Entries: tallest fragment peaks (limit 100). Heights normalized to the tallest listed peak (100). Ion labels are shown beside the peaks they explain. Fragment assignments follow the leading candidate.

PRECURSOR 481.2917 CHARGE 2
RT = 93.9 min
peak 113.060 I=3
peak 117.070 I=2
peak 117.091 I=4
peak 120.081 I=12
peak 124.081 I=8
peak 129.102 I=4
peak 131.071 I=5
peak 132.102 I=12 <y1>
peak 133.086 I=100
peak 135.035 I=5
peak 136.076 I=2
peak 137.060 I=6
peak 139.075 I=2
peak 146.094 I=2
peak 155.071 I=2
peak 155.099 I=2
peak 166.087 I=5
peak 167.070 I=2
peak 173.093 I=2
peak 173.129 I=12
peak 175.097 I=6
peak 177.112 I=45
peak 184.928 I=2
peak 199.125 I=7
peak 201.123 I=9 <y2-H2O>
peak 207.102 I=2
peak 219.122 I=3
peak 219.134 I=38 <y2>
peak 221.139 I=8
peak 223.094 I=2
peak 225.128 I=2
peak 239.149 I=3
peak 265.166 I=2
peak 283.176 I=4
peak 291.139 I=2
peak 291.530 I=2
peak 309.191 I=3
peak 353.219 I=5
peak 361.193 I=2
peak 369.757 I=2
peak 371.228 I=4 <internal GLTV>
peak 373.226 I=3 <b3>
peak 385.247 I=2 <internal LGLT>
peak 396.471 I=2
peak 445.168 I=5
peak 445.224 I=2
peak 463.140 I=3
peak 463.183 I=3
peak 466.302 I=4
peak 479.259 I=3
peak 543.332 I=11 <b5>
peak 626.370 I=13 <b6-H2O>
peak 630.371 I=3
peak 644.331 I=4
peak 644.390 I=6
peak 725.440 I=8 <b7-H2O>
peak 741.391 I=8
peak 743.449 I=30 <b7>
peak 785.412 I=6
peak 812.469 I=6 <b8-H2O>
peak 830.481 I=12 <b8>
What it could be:
1. KMLGLTVSL, 99%
PTMs: none
Calculated mass: 960.5678 Da
Error: +1.1 ppm
Explained intensity: 31%
Protein match: Peptidyl-tRNA hydrolase 2, mitochondrial (PTRH2, Q9Y3E5)
Location: 134-142
Organism: Homo sapiens
Observed mass: 960.569 Da

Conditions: Species: Homo sapiens. Recorded for this sample: material: primary tumor tissue (sigmoid colon); clinical group: colon adenocarcinoma; extract: HLA class I peptides (W6/32 immunoprecipitation). Digestion protocol: none (no protease). The instrument used was Orbitrap Ascend.